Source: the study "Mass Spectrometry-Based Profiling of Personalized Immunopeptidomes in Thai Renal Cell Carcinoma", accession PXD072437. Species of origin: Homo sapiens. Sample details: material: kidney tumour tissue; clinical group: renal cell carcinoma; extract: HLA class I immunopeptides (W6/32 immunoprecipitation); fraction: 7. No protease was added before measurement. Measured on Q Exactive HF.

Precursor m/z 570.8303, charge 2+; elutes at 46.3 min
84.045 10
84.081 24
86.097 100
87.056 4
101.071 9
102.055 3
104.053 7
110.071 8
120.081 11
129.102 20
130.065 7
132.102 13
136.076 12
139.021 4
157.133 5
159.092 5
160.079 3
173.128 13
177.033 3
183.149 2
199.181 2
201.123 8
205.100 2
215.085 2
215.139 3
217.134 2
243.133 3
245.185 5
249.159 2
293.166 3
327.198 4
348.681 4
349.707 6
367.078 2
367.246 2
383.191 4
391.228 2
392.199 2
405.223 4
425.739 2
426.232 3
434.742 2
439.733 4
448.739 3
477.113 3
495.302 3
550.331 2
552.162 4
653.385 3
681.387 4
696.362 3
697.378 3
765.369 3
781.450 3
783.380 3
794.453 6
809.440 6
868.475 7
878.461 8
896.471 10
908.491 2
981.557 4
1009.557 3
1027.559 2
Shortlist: {"LPRQWQSLI": "confident, 99%"}
Calculated monoisotopic mass: 1139.6451 Da
Matched intensity: 55%
Protein: Serine/threonine-protein kinase PAK 4 (PAK4, O96013)
Protein positions: 35-43
Taxon: Homo sapiens
Residues the ladder does not order: P2-R3
Annotated peaks:
84.045 10 imm. Q-NH3
84.081 24 n/a
86.097 100 imm. L/I
87.056 4 n/a
101.071 9 imm. Q
102.055 3 n/a
104.053 7 n/a
110.071 8 n/a
120.081 11 n/a
129.102 20 n/a
130.065 7 n/a
132.102 13 y1
136.076 12 n/a
139.021 4 n/a
157.133 5 n/a
159.092 5 imm. W
160.079 3 n/a
173.128 13 internal SL-CO
177.033 3 n/a
183.149 2 a2
199.181 2 n/a
201.123 8 internal SL
205.100 2 n/a
215.085 2 n/a
215.139 3 n/a
217.134 2 n/a
243.133 3 n/a
245.185 5 y2
249.159 2 n/a
293.166 3 n/a
327.198 4 n/a
348.681 4 n/a
349.707 6 n/a
367.078 2 n/a
367.246 2 b3
383.191 4 n/a
391.228 2 n/a
392.199 2 n/a
405.223 4 b6^2
425.739 2 n/a
426.232 3 n/a
434.742 2 n/a
439.733 4 b7-H2O^2
448.739 3 b7^2
477.113 3 n/a
495.302 3 b4
550.331 2 n/a
552.162 4 n/a
653.385 3 a5
681.387 4 b5
696.362 3 n/a
697.378 3 n/a
765.369 3 n/a
781.450 3 a6
783.380 3 n/a
794.453 6 n/a
809.440 6 b6
868.475 7 a7
878.461 8 b7-H2O
896.471 10 b7
908.491 2 n/a
981.557 4 a8
1009.557 3 b8
1027.559 2 y8